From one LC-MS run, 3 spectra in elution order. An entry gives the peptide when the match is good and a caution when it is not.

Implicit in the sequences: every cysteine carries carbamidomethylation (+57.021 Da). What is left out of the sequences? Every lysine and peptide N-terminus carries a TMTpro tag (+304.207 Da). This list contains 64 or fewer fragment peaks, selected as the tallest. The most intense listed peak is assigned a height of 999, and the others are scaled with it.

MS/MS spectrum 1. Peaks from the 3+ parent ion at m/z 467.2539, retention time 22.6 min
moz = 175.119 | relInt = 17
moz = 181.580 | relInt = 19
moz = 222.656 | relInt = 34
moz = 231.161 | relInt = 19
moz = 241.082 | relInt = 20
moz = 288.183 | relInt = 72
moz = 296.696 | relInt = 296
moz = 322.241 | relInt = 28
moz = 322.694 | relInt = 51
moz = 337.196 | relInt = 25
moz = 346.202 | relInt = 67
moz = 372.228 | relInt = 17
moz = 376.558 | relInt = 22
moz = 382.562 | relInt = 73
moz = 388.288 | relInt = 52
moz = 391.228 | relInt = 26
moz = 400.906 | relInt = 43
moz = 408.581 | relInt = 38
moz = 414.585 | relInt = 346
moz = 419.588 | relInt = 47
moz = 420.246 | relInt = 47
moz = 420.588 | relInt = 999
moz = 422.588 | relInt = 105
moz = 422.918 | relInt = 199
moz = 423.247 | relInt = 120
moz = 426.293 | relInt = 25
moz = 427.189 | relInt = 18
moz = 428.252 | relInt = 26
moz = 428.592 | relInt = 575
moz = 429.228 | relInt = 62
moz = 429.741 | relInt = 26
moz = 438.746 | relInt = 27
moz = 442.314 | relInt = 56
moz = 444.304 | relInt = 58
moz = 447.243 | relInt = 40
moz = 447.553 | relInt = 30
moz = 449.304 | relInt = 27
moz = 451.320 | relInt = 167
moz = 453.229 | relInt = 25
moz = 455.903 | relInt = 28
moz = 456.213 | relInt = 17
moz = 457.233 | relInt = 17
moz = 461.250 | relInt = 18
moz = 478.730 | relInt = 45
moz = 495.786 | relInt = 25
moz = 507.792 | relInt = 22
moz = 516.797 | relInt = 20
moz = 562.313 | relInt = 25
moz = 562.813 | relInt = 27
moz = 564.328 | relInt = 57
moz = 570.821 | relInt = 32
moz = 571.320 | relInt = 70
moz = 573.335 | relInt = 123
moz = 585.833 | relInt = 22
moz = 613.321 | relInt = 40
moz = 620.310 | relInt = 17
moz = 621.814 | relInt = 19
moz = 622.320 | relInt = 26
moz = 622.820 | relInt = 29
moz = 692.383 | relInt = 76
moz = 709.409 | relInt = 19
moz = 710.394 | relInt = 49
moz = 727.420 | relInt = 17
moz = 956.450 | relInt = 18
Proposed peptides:
1. RNS[+79.9663]VDRIR: very likely
Calculated mass: 1398.7418 Da; Share of listed intensity explained: 11%; Bonds covered: 4 of 7; Species: Mus musculus; Residues whose order the peaks leave open: S3-D5, R6-I7
Ions assigned:
moz = 175.119 | relInt = 17 | annotation = y1+
moz = 181.580 | relInt = 19 | annotation = ?
moz = 222.656 | relInt = 34 | annotation = y3++
moz = 231.161 | relInt = 19 | annotation = b1++
moz = 241.082 | relInt = 20 | annotation = ?
moz = 288.183 | relInt = 72 | annotation = b2++
moz = 296.696 | relInt = 296 | annotation = ?
moz = 322.241 | relInt = 28 | annotation = ?
moz = 322.694 | relInt = 51 | annotation = b3-H3PO4++
moz = 337.196 | relInt = 25 | annotation = ?
moz = 346.202 | relInt = 67 | annotation = ?
moz = 372.228 | relInt = 17 | annotation = b4-H3PO4++
moz = 376.558 | relInt = 22 | annotation = ?
moz = 382.562 | relInt = 73 | annotation = ?
moz = 388.288 | relInt = 52 | annotation = ?
moz = 391.228 | relInt = 26 | annotation = ?
moz = 400.906 | relInt = 43 | annotation = ?
moz = 408.581 | relInt = 38 | annotation = ?
moz = 414.585 | relInt = 346 | annotation = ?
moz = 419.588 | relInt = 47 | annotation = ?
moz = 420.246 | relInt = 47 | annotation = ?
moz = 420.588 | relInt = 999 | annotation = ?
moz = 422.588 | relInt = 105 | annotation = ?
moz = 422.918 | relInt = 199 | annotation = ?
moz = 423.247 | relInt = 120 | annotation = ?
moz = 426.293 | relInt = 25 | annotation = y3-H2O+
moz = 427.189 | relInt = 18 | annotation = ?
moz = 428.252 | relInt = 26 | annotation = ?
moz = 428.592 | relInt = 575 | annotation = ?
moz = 429.228 | relInt = 62 | annotation = ?
moz = 429.741 | relInt = 26 | annotation = b5-H3PO4++
moz = 438.746 | relInt = 27 | annotation = ?
moz = 442.314 | relInt = 56 | annotation = ?
moz = 444.304 | relInt = 58 | annotation = y3+
moz = 447.243 | relInt = 40 | annotation = ?
moz = 447.553 | relInt = 30 | annotation = ?
moz = 449.304 | relInt = 27 | annotation = ?
moz = 451.320 | relInt = 167 | annotation = ?
moz = 453.229 | relInt = 25 | annotation = ?
moz = 455.903 | relInt = 28 | annotation = ?
moz = 456.213 | relInt = 17 | annotation = ?
moz = 457.233 | relInt = 17 | annotation = ?
moz = 461.250 | relInt = 18 | annotation = precursor-H2O+++
moz = 478.730 | relInt = 45 | annotation = b5++
moz = 495.786 | relInt = 25 | annotation = ?
moz = 507.792 | relInt = 22 | annotation = b6-H3PO4++
moz = 516.797 | relInt = 20 | annotation = ?
moz = 562.313 | relInt = 25 | annotation = ?
moz = 562.813 | relInt = 27 | annotation = ?
moz = 564.328 | relInt = 57 | annotation = b7-H3PO4++
moz = 570.821 | relInt = 32 | annotation = ?
moz = 571.320 | relInt = 70 | annotation = ?
moz = 573.335 | relInt = 123 | annotation = ?
moz = 585.833 | relInt = 22 | annotation = ?
moz = 613.321 | relInt = 40 | annotation = b7++
moz = 620.310 | relInt = 17 | annotation = ?
moz = 621.814 | relInt = 19 | annotation = ?
moz = 622.320 | relInt = 26 | annotation = ?
moz = 622.820 | relInt = 29 | annotation = ?
moz = 692.383 | relInt = 76 | annotation = ?
moz = 709.409 | relInt = 19 | annotation = ?
moz = 710.394 | relInt = 49 | annotation = ?
moz = 727.420 | relInt = 17 | annotation = y6-H3PO4+
moz = 956.450 | relInt = 18 | annotation = b5+

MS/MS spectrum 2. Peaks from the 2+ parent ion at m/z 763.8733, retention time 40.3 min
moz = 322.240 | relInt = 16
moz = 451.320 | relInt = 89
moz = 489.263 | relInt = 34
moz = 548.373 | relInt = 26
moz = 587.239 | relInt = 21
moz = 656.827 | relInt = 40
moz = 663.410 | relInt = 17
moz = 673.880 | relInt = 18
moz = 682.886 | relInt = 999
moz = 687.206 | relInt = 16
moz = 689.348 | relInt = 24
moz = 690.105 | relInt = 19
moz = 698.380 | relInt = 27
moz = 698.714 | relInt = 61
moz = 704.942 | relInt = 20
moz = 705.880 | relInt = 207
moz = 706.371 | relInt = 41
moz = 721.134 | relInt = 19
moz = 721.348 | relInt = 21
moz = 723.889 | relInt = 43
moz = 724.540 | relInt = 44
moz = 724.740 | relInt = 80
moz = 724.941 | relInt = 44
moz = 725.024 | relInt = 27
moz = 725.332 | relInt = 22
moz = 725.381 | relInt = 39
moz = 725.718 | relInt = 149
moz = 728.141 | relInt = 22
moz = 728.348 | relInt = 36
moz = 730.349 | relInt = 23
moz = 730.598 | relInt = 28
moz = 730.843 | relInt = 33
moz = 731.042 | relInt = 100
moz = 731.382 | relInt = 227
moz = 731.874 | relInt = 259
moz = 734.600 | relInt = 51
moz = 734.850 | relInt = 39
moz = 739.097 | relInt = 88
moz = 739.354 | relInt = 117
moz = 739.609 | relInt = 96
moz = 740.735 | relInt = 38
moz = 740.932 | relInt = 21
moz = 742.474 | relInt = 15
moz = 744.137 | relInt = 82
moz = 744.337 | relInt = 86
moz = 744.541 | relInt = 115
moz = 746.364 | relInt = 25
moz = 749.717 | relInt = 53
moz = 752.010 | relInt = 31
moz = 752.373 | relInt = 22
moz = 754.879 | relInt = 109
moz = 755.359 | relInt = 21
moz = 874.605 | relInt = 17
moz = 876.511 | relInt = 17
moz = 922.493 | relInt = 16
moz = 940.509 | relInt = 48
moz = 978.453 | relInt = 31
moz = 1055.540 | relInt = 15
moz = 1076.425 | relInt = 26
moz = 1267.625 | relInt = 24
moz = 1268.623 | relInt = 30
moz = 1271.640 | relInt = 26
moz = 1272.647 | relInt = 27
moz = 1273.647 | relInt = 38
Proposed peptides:
1. S[+79.9663]DEM[+15.9949]NVK: very likely
Calculated mass: 1525.7345 Da; Share of listed intensity explained: 14%; Bonds covered: 3 of 6; Species: Mus musculus; Residues whose order the peaks leave open: E3-V6
Ions assigned:
moz = 322.240 | relInt = 16 | annotation = ?
moz = 451.320 | relInt = 89 | annotation = y1+
moz = 489.263 | relInt = 34 | annotation = b2-H3PO4+
moz = 548.373 | relInt = 26 | annotation = ?
moz = 587.239 | relInt = 21 | annotation = b2+
moz = 656.827 | relInt = 40 | annotation = ?
moz = 663.410 | relInt = 17 | annotation = ?
moz = 673.880 | relInt = 18 | annotation = ?
moz = 682.886 | relInt = 999 | annotation = ?
moz = 687.206 | relInt = 16 | annotation = ?
moz = 689.348 | relInt = 24 | annotation = ?
moz = 690.105 | relInt = 19 | annotation = ?
moz = 698.380 | relInt = 27 | annotation = ?
moz = 698.714 | relInt = 61 | annotation = ?
moz = 704.942 | relInt = 20 | annotation = ?
moz = 705.880 | relInt = 207 | annotation = ?
moz = 706.371 | relInt = 41 | annotation = ?
moz = 721.134 | relInt = 19 | annotation = ?
moz = 721.348 | relInt = 21 | annotation = ?
moz = 723.889 | relInt = 43 | annotation = ?
moz = 724.540 | relInt = 44 | annotation = ?
moz = 724.740 | relInt = 80 | annotation = ?
moz = 724.941 | relInt = 44 | annotation = ?
moz = 725.024 | relInt = 27 | annotation = ?
moz = 725.332 | relInt = 22 | annotation = ?
moz = 725.381 | relInt = 39 | annotation = ?
moz = 725.718 | relInt = 149 | annotation = ?
moz = 728.141 | relInt = 22 | annotation = ?
moz = 728.348 | relInt = 36 | annotation = ?
moz = 730.349 | relInt = 23 | annotation = ?
moz = 730.598 | relInt = 28 | annotation = ?
moz = 730.843 | relInt = 33 | annotation = ?
moz = 731.042 | relInt = 100 | annotation = ?
moz = 731.382 | relInt = 227 | annotation = ?
moz = 731.874 | relInt = 259 | annotation = precursor-CH4SO++
moz = 734.600 | relInt = 51 | annotation = ?
moz = 734.850 | relInt = 39 | annotation = ?
moz = 739.097 | relInt = 88 | annotation = ?
moz = 739.354 | relInt = 117 | annotation = ?
moz = 739.609 | relInt = 96 | annotation = ?
moz = 740.735 | relInt = 38 | annotation = ?
moz = 740.932 | relInt = 21 | annotation = ?
moz = 742.474 | relInt = 15 | annotation = ?
moz = 744.137 | relInt = 82 | annotation = ?
moz = 744.337 | relInt = 86 | annotation = ?
moz = 744.541 | relInt = 115 | annotation = ?
moz = 746.364 | relInt = 25 | annotation = ?
moz = 749.717 | relInt = 53 | annotation = ?
moz = 752.010 | relInt = 31 | annotation = ?
moz = 752.373 | relInt = 22 | annotation = ?
moz = 754.879 | relInt = 109 | annotation = ?
moz = 755.359 | relInt = 21 | annotation = precursor-NH3++
moz = 874.605 | relInt = 17 | annotation = ?
moz = 876.511 | relInt = 17 | annotation = y5-CH4SO+
moz = 922.493 | relInt = 16 | annotation = y5-H2O+
moz = 940.509 | relInt = 48 | annotation = y5+
moz = 978.453 | relInt = 31 | annotation = b6-H3PO4+
moz = 1055.540 | relInt = 15 | annotation = y6+
moz = 1076.425 | relInt = 26 | annotation = b6+
moz = 1267.625 | relInt = 24 | annotation = ?
moz = 1268.623 | relInt = 30 | annotation = ?
moz = 1271.640 | relInt = 26 | annotation = ?
moz = 1272.647 | relInt = 27 | annotation = ?
moz = 1273.647 | relInt = 38 | annotation = ?

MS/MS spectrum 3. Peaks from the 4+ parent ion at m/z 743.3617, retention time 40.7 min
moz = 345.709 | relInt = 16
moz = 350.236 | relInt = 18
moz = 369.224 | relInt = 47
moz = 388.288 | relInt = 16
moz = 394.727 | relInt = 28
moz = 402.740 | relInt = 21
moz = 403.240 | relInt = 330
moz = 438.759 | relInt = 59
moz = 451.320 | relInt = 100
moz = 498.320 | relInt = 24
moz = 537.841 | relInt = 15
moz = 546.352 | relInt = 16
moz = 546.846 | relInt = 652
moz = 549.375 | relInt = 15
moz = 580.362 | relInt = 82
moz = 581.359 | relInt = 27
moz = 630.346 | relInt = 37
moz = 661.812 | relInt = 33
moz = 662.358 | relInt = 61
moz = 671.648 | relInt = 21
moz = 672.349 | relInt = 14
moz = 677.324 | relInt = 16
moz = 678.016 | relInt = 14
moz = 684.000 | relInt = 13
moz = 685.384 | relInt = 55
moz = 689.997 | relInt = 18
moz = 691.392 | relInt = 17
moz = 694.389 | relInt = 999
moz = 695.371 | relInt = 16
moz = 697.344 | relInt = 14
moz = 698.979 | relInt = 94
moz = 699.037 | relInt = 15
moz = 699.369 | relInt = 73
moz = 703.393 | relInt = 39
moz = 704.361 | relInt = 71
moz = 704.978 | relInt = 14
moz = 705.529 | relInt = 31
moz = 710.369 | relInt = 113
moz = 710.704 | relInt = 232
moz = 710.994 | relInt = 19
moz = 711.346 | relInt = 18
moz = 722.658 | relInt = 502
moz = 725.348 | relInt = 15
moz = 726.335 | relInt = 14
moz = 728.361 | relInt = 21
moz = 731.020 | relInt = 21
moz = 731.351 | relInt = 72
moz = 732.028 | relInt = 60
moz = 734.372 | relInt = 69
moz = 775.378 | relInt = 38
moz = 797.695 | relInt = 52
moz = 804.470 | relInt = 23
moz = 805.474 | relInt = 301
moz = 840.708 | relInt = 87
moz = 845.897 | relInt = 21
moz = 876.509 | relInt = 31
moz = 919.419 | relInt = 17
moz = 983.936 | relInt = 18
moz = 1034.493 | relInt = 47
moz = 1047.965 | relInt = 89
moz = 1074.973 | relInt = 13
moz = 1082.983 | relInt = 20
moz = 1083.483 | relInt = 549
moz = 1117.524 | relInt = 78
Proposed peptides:
1. SNRHS[+79.9663]IQDVPGDM[+15.9949]EQAPQEK: likely
2. S[+79.9663]NRHSIQDVPGDM[+15.9949]EQAPQEK: long shot
The site of the modification is ambiguous.
Species: Mus musculus
Ions assigned under the best match:
moz = 345.709 | relInt = 16 | annotation = y3-H2O++
moz = 350.236 | relInt = 18 | annotation = ?
moz = 369.224 | relInt = 47 | annotation = ?
moz = 388.288 | relInt = 16 | annotation = ?
moz = 394.727 | relInt = 28 | annotation = y4-NH3++
moz = 402.740 | relInt = 21 | annotation = ?
moz = 403.240 | relInt = 330 | annotation = y4++
moz = 438.759 | relInt = 59 | annotation = y5++
moz = 451.320 | relInt = 100 | annotation = y1+
moz = 498.320 | relInt = 24 | annotation = ?
moz = 537.841 | relInt = 15 | annotation = ?
moz = 546.352 | relInt = 16 | annotation = ?
moz = 546.846 | relInt = 652 | annotation = ?
moz = 549.375 | relInt = 15 | annotation = ?
moz = 580.362 | relInt = 82 | annotation = y2+
moz = 581.359 | relInt = 27 | annotation = ?
moz = 630.346 | relInt = 37 | annotation = ?
moz = 661.812 | relInt = 33 | annotation = b8++
moz = 662.358 | relInt = 61 | annotation = b9-H3PO4++
moz = 671.648 | relInt = 21 | annotation = ?
moz = 672.349 | relInt = 14 | annotation = ?
moz = 677.324 | relInt = 16 | annotation = ?
moz = 678.016 | relInt = 14 | annotation = ?
moz = 684.000 | relInt = 13 | annotation = ?
moz = 685.384 | relInt = 55 | annotation = ?
moz = 689.997 | relInt = 18 | annotation = ?
moz = 691.392 | relInt = 17 | annotation = y3-NH3+
moz = 694.389 | relInt = 999 | annotation = ?
moz = 695.371 | relInt = 16 | annotation = ?
moz = 697.344 | relInt = 14 | annotation = ?
moz = 698.979 | relInt = 94 | annotation = b15+++
moz = 699.037 | relInt = 15 | annotation = ?
moz = 699.369 | relInt = 73 | annotation = ?
moz = 703.393 | relInt = 39 | annotation = ?
moz = 704.361 | relInt = 71 | annotation = ?
moz = 704.978 | relInt = 14 | annotation = ?
moz = 705.529 | relInt = 31 | annotation = ?
moz = 710.369 | relInt = 113 | annotation = ?
moz = 710.704 | relInt = 232 | annotation = ?
moz = 710.994 | relInt = 19 | annotation = ?
moz = 711.346 | relInt = 18 | annotation = b9++
moz = 722.658 | relInt = 502 | annotation = b16+++
moz = 725.348 | relInt = 15 | annotation = ?
moz = 726.335 | relInt = 14 | annotation = ?
moz = 728.361 | relInt = 21 | annotation = ?
moz = 731.020 | relInt = 21 | annotation = ?
moz = 731.351 | relInt = 72 | annotation = ?
moz = 732.028 | relInt = 60 | annotation = ?
moz = 734.372 | relInt = 69 | annotation = ?
moz = 775.378 | relInt = 38 | annotation = y11++
moz = 797.695 | relInt = 52 | annotation = b18+++
moz = 804.470 | relInt = 23 | annotation = ?
moz = 805.474 | relInt = 301 | annotation = y4+
moz = 840.708 | relInt = 87 | annotation = b19+++
moz = 845.897 | relInt = 21 | annotation = b12++
moz = 876.509 | relInt = 31 | annotation = y5+
moz = 919.419 | relInt = 17 | annotation = b13++
moz = 983.936 | relInt = 18 | annotation = b14++
moz = 1034.493 | relInt = 47 | annotation = b16-H3PO4++
moz = 1047.965 | relInt = 89 | annotation = b15++
moz = 1074.973 | relInt = 13 | annotation = b16-NH3++
moz = 1082.983 | relInt = 20 | annotation = ?
moz = 1083.483 | relInt = 549 | annotation = b16++
moz = 1117.524 | relInt = 78 | annotation = ?

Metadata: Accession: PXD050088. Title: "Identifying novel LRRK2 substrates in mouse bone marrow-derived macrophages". Derived from Mus musculus. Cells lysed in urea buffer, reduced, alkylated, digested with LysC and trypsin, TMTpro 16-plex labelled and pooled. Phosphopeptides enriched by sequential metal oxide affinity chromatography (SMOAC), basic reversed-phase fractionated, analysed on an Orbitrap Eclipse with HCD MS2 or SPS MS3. Peptides were produced with trypsin as the protease. The instrument was Orbitrap Eclipse, and the fragmentation method was CID.